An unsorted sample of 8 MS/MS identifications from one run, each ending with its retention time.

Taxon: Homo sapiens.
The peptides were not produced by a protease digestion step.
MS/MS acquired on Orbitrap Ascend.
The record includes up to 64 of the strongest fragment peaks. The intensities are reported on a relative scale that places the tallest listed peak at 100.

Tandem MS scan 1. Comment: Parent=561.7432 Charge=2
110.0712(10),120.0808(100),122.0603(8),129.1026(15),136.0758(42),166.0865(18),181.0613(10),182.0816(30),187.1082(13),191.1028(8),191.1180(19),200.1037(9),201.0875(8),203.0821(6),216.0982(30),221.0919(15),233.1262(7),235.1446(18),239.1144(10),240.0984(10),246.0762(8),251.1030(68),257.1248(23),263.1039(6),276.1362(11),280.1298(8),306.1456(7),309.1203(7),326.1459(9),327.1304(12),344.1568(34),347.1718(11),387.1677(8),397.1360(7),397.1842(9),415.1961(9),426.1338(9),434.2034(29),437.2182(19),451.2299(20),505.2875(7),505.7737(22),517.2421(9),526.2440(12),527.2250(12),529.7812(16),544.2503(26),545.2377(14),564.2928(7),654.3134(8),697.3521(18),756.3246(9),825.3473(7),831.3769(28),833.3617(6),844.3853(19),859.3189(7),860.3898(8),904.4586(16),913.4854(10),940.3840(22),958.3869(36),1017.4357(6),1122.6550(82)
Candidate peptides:
1. DYM(+15.99)KTTSNF [0.99]
Annotated peaks: immonium F = 120.0808; immonium Y = 136.0758; y1 = 166.0865; a2 = 251.1030; y2-NH3 = 263.1039; y2 = 280.1298; b3 = 426.1338; y6 = 697.3521; b6 = 756.3246; b7-H2O = 825.3473; y7 = 844.3853
RT (min): 37.0

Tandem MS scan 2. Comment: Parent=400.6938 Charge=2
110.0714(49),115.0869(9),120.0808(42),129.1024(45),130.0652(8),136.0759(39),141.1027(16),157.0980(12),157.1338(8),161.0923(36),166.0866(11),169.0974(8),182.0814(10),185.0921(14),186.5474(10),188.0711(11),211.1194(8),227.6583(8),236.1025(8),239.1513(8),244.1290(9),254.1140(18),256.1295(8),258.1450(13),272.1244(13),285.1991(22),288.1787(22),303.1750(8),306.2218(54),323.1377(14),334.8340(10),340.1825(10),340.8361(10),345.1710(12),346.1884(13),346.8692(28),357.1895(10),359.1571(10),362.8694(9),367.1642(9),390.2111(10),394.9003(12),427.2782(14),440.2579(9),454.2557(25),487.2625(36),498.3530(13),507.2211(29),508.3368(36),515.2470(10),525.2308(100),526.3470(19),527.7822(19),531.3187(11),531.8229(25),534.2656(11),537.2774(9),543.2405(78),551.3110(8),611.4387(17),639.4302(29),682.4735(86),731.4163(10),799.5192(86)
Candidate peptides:
1. SPSPSSPAA [0.98]
Annotated peaks: a2 = 157.0980; y2 = 161.0923; b2 = 185.0921; a3 = 244.1290; b3-H2O = 254.1140; internal-SPA = 256.1295; y3 = 258.1450; b3 = 272.1244; internal-SPSS = 359.1571; a6 = 515.2470; b6-H2O = 525.2308; b6 = 543.2405
RT (min): 19.7

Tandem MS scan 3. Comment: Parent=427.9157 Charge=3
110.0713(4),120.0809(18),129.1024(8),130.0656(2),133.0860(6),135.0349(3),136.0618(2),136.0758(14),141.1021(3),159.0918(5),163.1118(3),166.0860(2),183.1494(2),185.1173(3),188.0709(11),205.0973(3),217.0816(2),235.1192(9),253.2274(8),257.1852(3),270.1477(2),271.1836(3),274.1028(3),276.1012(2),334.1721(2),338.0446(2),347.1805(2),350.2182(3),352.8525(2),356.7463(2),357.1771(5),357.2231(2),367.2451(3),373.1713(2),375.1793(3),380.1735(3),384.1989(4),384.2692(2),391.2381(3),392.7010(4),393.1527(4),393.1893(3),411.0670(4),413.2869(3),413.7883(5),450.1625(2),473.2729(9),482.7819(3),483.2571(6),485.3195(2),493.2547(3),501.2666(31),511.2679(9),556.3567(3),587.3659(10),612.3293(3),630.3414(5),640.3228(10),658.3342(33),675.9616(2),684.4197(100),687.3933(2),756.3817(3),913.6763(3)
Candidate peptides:
1. KVSEGPPLRLW [0.99]
Annotated peaks: immonium W = 159.0918; y1 = 205.0973; internal-SEG = 274.1028; internal-PLR = 367.2451; internal-VSEG = 373.1713; y6^2 = 391.2381; a5 = 473.2729; b9^2 = 482.7819; b5-H2O = 483.2571; b5 = 501.2666; y4 = 587.3659; y5 = 684.4197
RT (min): 83.0

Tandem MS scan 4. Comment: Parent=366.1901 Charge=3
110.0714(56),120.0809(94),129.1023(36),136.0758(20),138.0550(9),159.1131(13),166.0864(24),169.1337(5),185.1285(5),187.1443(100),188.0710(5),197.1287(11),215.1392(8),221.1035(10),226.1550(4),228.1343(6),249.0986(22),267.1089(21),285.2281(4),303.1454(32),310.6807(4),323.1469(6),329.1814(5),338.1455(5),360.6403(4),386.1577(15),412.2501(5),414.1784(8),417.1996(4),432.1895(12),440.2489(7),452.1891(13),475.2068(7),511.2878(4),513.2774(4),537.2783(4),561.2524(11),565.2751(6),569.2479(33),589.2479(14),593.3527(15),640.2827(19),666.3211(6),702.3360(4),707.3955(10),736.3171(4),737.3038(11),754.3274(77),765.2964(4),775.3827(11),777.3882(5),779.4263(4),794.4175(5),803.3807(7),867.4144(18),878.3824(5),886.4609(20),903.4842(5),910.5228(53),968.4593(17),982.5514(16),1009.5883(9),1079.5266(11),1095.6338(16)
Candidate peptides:
1. KTLNAHEHF [0.99]
Annotated peaks: immonium H = 110.0714; immonium F = 120.0809; y1 = 166.0864; internal-TL-CO = 187.1443; internal-TL-H2O = 197.1287; internal-TL = 215.1392; internal-LN = 228.1343; internal-HE-H2O = 249.0986; internal-HE = 267.1089; y2 = 303.1454; internal-NAH = 323.1469; internal-TLN = 329.1814; internal-AHE = 338.1455; y3-H2O = 414.1784; y3 = 432.1895; b4-NH3 = 440.2489; internal-NAHE = 452.1891; internal-AHEH = 475.2068; b5-NH3 = 511.2878; y4 = 569.2479; y5 = 640.2827; y6-H2O = 736.3171; y6-NH3 = 737.3038; y6 = 754.3274; b7-NH3 = 777.3882; b7 = 794.4175; y7 = 867.4144; y8 = 968.4593
RT (min): 24.2

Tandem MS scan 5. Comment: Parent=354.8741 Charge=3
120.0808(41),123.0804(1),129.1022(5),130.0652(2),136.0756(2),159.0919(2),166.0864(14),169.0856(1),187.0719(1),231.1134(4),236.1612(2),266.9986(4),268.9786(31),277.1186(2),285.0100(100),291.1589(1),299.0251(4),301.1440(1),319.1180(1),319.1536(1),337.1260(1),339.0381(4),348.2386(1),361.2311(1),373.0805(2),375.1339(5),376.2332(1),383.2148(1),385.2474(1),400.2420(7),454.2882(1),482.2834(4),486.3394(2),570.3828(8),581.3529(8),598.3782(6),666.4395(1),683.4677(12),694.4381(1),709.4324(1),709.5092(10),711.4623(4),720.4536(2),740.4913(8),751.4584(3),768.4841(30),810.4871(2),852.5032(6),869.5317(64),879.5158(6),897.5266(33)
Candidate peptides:
1. RSRVVLGEF [0.99]
Annotated peaks: immonium F = 120.0808; y1 = 166.0864; y2-H2O = 277.1186; b7-NH3^2 = 376.2332; b3-NH3 = 383.2148; b3 = 400.2420; b4-NH3 = 482.2834; a5 = 570.3828; b5-NH3 = 581.3529; b5 = 598.3782; a6 = 683.4677; b6-NH3 = 694.4381; b6 = 711.4623; a7 = 740.4913; b7-NH3 = 751.4584; b7 = 768.4841; a8 = 869.5317; b8-H2O = 879.5158; b8 = 897.5266
RT (min): 60.7

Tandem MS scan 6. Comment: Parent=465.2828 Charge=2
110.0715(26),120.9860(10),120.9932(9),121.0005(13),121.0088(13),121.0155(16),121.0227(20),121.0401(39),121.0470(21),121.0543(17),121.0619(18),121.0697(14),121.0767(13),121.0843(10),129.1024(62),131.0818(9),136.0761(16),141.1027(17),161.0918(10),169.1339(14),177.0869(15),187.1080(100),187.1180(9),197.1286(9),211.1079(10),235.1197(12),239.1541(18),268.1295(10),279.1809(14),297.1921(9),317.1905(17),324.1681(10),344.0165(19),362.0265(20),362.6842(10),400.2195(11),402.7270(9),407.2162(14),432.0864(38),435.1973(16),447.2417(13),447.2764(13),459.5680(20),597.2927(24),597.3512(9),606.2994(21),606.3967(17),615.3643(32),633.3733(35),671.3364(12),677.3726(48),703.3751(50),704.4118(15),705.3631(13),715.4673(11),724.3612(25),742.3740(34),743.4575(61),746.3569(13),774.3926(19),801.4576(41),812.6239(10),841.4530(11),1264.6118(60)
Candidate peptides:
1. KPAPVIHPA [0.99]
Annotated peaks: immonium H = 110.0715; y2 = 187.1080; b3-H2O = 279.1809; b3 = 297.1921; y6^2 = 317.1905; y3 = 324.1681; b6 = 606.3967; internal-PAPVIH = 615.3643; y6 = 633.3733; y7 = 704.4118; a7 = 715.4673; b7 = 743.4575; y8 = 801.4576
RT (min): 23.0

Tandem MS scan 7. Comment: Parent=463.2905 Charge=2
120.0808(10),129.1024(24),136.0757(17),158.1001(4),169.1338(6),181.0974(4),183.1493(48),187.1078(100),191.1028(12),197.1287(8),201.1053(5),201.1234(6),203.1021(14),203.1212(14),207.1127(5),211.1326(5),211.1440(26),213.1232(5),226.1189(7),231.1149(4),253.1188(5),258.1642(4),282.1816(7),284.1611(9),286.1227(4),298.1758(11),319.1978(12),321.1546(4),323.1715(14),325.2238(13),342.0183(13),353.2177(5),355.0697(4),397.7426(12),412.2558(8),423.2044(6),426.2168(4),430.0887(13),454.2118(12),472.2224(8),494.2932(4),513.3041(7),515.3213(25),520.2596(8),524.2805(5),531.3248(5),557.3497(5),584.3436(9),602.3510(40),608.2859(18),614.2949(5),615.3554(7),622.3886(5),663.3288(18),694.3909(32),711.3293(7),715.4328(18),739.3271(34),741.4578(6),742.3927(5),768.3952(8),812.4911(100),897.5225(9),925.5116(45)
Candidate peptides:
1. LPLSPVKTA [0.99]
Annotated peaks: a2 = 183.1493; y2 = 191.1028; y4-NH3^2 = 201.1234; b2 = 211.1440; y5^2 = 258.1642; internal-SPV = 284.1611; internal-PLS = 298.1758; y3 = 319.1978; internal-PVK = 325.2238; y8-H2O^2 = 397.7426; internal-SPVK = 412.2558; y5 = 515.3213; y6-H2O = 584.3436; y6 = 602.3510; internal-PLSPVK = 622.3886; y7 = 715.4328; y8 = 812.4911
RT (min): 50.9

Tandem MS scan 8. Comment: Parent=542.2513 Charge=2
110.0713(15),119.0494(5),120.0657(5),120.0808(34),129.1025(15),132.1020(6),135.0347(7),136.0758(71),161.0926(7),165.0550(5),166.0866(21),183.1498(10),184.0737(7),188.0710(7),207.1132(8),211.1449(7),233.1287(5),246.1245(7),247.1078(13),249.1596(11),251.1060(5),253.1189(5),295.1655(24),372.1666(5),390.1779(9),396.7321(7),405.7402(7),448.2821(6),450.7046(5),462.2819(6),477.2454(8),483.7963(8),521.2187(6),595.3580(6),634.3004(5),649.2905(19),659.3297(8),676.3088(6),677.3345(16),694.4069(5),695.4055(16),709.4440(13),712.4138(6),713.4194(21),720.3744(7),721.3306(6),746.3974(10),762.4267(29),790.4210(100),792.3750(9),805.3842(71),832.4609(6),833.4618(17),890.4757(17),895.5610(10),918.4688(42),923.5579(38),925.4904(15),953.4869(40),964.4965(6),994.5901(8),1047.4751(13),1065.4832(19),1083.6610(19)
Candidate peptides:
1. QYASLMHSF [0.99]
Annotated peaks: immonium H = 110.0713; immonium F = 120.0808; immonium Y = 136.0758; y1 = 166.0866; y2 = 253.1189; y3-H2O = 372.1666; y3 = 390.1779; b8-H2O^2 = 450.7046; y4 = 521.2187; y5 = 634.3004; b6-H2O = 676.3088; y6 = 721.3306; y7 = 792.3750
RT (min): 78.7